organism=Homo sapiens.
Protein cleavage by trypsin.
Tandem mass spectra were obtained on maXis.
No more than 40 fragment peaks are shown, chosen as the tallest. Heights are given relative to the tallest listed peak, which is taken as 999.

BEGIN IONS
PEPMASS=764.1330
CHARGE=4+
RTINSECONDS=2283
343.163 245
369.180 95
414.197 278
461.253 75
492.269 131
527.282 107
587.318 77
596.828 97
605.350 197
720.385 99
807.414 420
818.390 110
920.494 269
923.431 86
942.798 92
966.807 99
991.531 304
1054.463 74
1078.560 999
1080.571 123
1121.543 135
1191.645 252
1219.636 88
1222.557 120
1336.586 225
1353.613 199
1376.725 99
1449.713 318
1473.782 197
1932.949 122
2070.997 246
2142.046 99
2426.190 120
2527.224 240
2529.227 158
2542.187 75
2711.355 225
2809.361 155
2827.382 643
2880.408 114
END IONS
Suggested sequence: (cam)-VADALTNAVAHVDDMPNALSALSDLHAHK
How sure: 65%
Also possible: VAD(cam)ALTNAVAHVDDMPNALSALSDLHAHK, probability 5%
Localization is not certain.
Assigned peaks for the first candidate: 492.269 y4, 605.350 y5, 720.385 y6, 807.414 y7, 920.494 y8, 991.531 y9, 1078.560 y10, 1191.645 y11, 1376.725 y13, 1473.782 y14, 2070.997 y19, 2142.046 y20, 2426.190 y23, 2527.224 y24, 2711.355 y26, 942.798 y27^3, 343.163 b3, 414.197 b4, 527.282 b5, 1219.636 b12, 1449.713 b14, 587.318 y11-H2O^2, 2809.361 y27-NH3, 2880.408 y28-NH3, 923.431 b18-NH3^2